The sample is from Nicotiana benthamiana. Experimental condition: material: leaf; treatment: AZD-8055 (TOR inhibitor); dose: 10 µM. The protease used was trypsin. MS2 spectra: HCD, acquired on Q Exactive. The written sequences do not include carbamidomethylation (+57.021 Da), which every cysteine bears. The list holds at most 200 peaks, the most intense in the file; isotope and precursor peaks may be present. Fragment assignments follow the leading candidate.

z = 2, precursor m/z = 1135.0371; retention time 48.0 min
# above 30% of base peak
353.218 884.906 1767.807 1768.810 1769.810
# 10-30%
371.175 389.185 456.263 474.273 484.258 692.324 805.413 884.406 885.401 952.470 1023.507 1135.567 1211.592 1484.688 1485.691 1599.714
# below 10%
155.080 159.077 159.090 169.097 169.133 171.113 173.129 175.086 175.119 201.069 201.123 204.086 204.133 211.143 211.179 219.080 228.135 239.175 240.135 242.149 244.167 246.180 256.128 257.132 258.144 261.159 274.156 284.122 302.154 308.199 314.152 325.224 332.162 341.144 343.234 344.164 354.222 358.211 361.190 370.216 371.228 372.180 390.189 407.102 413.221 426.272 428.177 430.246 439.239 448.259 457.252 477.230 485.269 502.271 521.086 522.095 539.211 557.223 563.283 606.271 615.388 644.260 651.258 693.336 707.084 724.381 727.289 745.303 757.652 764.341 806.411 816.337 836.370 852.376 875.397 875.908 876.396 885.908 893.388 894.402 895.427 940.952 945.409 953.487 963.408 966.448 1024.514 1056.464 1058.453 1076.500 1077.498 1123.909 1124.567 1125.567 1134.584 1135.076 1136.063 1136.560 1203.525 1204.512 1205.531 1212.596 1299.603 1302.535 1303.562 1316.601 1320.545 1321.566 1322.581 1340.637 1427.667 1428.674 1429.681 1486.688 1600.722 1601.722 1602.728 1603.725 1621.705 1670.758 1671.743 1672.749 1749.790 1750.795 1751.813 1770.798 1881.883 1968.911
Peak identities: 246.18 is y2 +VK, 448.26 is y3 +W[+15.9949], 563.28 is y4 +D, 692.32 is y5 +E, 805.41 is y6 +I, 952.47 is y7 +F, 1023.51 is y8 +A, 1124.57 is y9 +T, 1211.59 is y10 +S, 1340.64 is y11 +E, 1427.67 is y12 +S, 1484.69 is y13 +G, 1599.71 is y14 +D, 1670.76 is y15 +A, 1767.81 is y16 +P, 884.41 is y16^2, 940.95 is y17^2 +L, 171.11 is b2 +GL, 302.15 is b3 +M, 389.19 is b4 +S, 502.27 is b5 +L, 430.25 is y3-H2O, 1749.79 is y16-H2O, 875.40 is y16-H2O^2, 371.18 is b4-H2O, 484.26 is b5-H2O, 274.16 is a3, 361.19 is a4, 474.27 is a5, 169.10 is int PA, 173.13 is int SL-CO, 201.07 is int MS-H2O, 201.12 is int SL, 211.14 is int LP, 219.08 is int MS, 261.16 is int FI, 284.12 is int PAD, 314.15 is int LMS-H2O, 332.16 is int LMS, 341.14 is int PADG, 428.18 is int PADGS, 557.22 is int PADGSE, 159.09 is imm W, 372.18 is b4-H2O isotope, 390.19 is b4 isotope, 806.41 is y6 isotope, 884.91 is y16^2 isotope, 885.40 is y16^2 2nd isotope, 885.91 is y16^2 3rd isotope, 1024.51 is y8 isotope, 1125.57 is y9 isotope, 1212.60 is y10 isotope, 1428.67 is y12 isotope, 1429.68 is y12 2nd isotope, 1485.69 is y13 isotope, 1486.69 is y13 2nd isotope, 1600.72 is y14 isotope, 1601.72 is y14 2nd isotope, 1602.73 is y14 3rd isotope, 1750.80 is y16-H2O isotope, 1751.81 is y16-H2O 2nd isotope, 1768.81 is y16 isotope, 1769.81 is y16 2nd isotope
First choice: GLMSLPADGSESTAFIEDW[+15.9949]VK (90%)
PTMs: oxidation on W19
Formula: C100H153N23O35S
Calculated monoisotopic mass: 2268.0620 Da
Bonds covered: 18 of 20
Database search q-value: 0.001
Precursor neutral mass: 2268.060 Da
Residues whose order the peaks leave open: G1-L2, V20-K21